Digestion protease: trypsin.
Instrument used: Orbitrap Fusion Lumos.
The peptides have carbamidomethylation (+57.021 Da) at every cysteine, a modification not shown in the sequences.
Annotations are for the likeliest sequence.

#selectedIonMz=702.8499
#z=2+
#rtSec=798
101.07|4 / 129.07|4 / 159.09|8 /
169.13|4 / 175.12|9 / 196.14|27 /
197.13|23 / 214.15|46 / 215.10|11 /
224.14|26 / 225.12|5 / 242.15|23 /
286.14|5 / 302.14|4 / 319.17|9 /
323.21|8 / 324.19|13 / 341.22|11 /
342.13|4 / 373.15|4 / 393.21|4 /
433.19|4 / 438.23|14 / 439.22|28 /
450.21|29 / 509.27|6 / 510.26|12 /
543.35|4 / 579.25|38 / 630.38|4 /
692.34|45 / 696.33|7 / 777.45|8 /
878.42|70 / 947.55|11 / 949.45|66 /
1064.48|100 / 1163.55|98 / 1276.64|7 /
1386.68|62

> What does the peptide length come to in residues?
12 residues long.

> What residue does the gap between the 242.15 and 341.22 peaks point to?
The match is valine (V): gap 99.07, residue mass 99.07.

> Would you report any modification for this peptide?
No modifications to list.

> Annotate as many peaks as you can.
* 101.07 = a1
* 159.09 = imm(W)
* 175.12 = y1
* 214.15 = a2
* 215.10 = internal-VD
* 224.14 = b2-H2O
* 225.12 = b2-NH3
* 242.15 = b2
* 286.14 = internal-VDA
* 302.14 = y3-NH3
* 319.17 = y3
* 323.21 = b3-H2O
* 324.19 = b3-NH3
* 341.22 = b3
* 373.15 = internal-DAW
* 433.19 = y4-NH3
* 438.23 = b4-H2O
* 439.22 = b4-NH3
* 450.21 = y4
* 509.27 = b5-H2O
* 510.26 = b5-NH3
* 579.25 = y5
* 692.34 = y6
* 696.33 = b6-NH3
* 878.42 = y7
* 949.45 = y8
* 1064.48 = y9
* 1163.55 = y10
* 1276.64 = y11

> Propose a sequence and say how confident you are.
QLVDAWIEMGSR, 0.99

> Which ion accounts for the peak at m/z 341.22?
The ion b3 gives the peak at m/z 341.22; it corresponds to the first 3 residues (QLV), charge 1+.